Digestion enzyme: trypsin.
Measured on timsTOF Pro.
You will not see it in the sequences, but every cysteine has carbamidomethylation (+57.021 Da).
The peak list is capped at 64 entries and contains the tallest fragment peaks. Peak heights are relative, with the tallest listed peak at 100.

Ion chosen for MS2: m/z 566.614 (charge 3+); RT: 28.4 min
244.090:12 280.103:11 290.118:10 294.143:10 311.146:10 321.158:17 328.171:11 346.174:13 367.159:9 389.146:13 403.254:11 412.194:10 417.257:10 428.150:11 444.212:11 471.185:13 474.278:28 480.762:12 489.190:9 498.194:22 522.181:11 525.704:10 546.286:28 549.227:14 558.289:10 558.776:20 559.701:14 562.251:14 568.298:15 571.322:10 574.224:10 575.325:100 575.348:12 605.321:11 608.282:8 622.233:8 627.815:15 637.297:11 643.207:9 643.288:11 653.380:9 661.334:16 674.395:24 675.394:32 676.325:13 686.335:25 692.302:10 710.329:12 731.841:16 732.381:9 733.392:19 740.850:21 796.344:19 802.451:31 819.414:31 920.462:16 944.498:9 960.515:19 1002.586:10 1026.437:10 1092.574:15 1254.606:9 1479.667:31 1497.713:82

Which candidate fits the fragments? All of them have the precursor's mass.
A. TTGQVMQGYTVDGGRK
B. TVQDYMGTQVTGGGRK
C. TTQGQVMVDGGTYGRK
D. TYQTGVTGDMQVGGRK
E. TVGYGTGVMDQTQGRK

Final answer: B, TVQDYMGTQVTGGGRK.

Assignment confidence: 0.99
Labelled peaks:
| m/z | ion |
|---|---|
| 575.325 | y6 |
| 1497.713 | y14 |
| 802.451 | y8 |
| 546.286 | y11^2 |
| 474.278 | y5 |
| 674.395 | y7 |
| 740.850 | y14-NH3^2 |
| 960.515 | y10 |
| 627.815 | y12^2 |
| 676.325 | y13-H2O^2 |
| 480.762 | y10^2 |
| 444.212 | b4 |
| 328.171 | internal-GGGR |
| 290.118 | internal-MGT |
| 417.257 | y4 |
| 1254.606 | y12 |